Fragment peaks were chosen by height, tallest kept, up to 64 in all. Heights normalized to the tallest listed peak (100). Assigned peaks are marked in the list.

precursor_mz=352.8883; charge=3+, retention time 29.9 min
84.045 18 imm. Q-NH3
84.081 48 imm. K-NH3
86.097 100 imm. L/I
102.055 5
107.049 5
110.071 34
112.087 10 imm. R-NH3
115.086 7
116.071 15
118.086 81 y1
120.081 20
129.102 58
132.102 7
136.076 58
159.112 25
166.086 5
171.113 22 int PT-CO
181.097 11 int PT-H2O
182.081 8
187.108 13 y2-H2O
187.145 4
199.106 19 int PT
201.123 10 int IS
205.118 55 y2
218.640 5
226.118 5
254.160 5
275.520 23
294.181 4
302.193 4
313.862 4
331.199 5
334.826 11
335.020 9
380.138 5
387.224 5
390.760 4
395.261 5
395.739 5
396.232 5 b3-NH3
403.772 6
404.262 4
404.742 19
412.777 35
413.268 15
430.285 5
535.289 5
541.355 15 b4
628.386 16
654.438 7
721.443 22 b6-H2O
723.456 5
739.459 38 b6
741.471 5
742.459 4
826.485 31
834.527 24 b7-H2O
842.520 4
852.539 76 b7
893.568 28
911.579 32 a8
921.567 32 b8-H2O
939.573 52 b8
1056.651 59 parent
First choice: RQKKPTISV (99%)
Modified residues: none | Molecular formula: C46H85N15O13 | Matched intensity: 58% | Backbone bonds with an ion: 4 of 8 | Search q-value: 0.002 | From protein: ATP-binding cassette sub-family A member 2 (ABCA2, Q9BZC7) | Protein positions: 43-51 | Species: Homo sapiens | Precursor neutral mass: 1055.643 Da | Order not shown by the fragments: R1-K4, P5-T6

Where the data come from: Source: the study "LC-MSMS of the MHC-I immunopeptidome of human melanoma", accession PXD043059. Sample source (organism): Homo sapiens. Conditions of this sample: extract: MHC class I immunoprecipitated peptides. The peptides were not produced by a protease digestion step. Instrument used: orbitrap.